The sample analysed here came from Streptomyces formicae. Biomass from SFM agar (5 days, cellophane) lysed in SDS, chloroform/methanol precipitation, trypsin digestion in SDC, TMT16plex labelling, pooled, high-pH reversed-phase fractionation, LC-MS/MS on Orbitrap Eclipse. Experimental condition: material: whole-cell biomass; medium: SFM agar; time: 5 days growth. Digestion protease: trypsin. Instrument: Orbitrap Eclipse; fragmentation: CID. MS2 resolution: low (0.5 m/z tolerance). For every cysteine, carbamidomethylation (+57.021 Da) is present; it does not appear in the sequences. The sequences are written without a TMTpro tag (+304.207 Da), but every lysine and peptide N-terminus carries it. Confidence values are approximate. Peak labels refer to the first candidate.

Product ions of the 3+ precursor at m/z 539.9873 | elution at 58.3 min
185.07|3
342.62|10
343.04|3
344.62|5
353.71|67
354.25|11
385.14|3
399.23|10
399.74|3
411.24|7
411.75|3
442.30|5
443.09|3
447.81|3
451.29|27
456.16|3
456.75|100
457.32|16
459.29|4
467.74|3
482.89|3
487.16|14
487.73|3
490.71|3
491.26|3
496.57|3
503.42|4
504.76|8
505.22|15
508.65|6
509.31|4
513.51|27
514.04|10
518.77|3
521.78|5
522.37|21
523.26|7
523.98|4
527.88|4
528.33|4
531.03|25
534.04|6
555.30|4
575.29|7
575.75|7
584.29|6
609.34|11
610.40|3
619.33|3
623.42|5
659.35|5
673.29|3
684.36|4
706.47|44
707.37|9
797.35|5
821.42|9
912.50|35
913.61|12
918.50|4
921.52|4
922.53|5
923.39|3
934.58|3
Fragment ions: 451.29 -> y1 +K, 522.37 -> y2 +A, 609.34 -> y3 +S, 706.47 -> y4 +P, 353.71 -> y4++, 821.42 -> y5 +D, 411.24 -> y5++, 934.58 -> y6 +L, 467.74 -> y6++, 442.30 -> b1 +H, 555.30 -> b2 +I, 684.36 -> b3 +E, 342.62 -> b3++, 399.23 -> b4++ +L, 912.50 -> b5 +D, 456.75 -> b5++, 584.29 -> b8++ +PSA, 505.22 -> b6++ or y2-NH3, 610.40 -> y3 13C, 707.37 -> y4 13C, 913.61 -> b5 13C
Assignment: HIELDPSAK
Confidence: 99%
PTMs: only the fixed ones
Calculated monoisotopic mass: 1616.9383 Da
Precursor mass error: +1.1 ppm
Explained intensity: 61%
Backbone bonds with an ion: 8 of 8
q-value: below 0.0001
Protein match: ATP-grasp domain-containing protein (KY5_4565, A0A291QDP5)
Neutral mass: 1616.940 Da
Residues whose order the peaks leave open: none